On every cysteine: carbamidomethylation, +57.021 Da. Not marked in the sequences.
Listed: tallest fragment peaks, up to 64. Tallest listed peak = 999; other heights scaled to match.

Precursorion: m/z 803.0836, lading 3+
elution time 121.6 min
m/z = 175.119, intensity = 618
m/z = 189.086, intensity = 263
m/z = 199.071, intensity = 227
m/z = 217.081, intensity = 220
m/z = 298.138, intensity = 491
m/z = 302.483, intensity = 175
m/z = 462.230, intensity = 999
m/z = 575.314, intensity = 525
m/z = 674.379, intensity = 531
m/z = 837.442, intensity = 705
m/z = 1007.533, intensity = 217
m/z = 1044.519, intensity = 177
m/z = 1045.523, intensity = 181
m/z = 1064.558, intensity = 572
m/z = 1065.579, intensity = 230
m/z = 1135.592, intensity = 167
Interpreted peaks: 175.12 [y1] | 462.23 [y4] | 575.31 [y5] | 674.38 [y6] | 837.44 [y7] | 1007.53 [y9] | 1064.56 [y10] | 1135.59 [y11] | 217.08 [b2] | 1044.52 [b10] | 199.07 [b2-H2O] | 298.14 [b3-H2O] | 189.09 [a2] | 1045.52 [b10+i]
Ranked matches: {"DTVAEEATKVVEAGGLYVLGTER": "fairly confident"}
Formula: C104H171N27O38 | Theoretical neutral mass: 2406.2278 Da | Precursor error: +0.5 ppm | Matched intensity: 94% | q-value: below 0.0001 | Measured neutral mass: 2406.229 Da | Residues whose order the peaks leave open: D1-T2, V3-V10, V11-E12, G15-L16, G20-E22

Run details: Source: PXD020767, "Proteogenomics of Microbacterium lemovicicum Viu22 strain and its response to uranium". Origin (species): Microbacterium sp. LEw-1055. Sample conditions: strain: Viu22. Enzymatic digestion was performed using trypsin. What were the spectra measured on? Q Exactive HF.